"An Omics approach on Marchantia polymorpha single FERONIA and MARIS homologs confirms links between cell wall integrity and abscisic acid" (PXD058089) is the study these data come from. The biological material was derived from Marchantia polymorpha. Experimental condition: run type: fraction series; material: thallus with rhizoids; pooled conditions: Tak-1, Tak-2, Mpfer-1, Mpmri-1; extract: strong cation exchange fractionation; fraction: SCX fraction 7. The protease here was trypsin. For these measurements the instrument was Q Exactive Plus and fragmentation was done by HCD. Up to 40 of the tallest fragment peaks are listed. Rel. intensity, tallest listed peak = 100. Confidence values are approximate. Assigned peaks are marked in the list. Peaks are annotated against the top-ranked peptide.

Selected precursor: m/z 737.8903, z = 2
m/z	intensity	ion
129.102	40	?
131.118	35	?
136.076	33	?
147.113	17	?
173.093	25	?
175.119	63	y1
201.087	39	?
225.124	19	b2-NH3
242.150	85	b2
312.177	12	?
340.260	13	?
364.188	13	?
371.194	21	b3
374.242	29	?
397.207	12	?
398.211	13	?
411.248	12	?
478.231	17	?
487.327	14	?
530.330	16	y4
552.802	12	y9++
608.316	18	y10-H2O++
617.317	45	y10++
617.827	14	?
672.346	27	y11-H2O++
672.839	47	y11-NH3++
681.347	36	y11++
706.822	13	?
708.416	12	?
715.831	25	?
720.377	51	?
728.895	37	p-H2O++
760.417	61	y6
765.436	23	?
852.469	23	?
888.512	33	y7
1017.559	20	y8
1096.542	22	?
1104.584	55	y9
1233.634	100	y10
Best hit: LQESEKTEELIR - 0.99
PTMs: none | Molecular formula: C62H107N17O24 | Monoisotopic mass: 1473.7675 Da | Precursor error: -1.0 ppm | Share of listed intensity explained: 58% | Cleavages seen: 8 of 11 | Observed mass: 1473.766 Da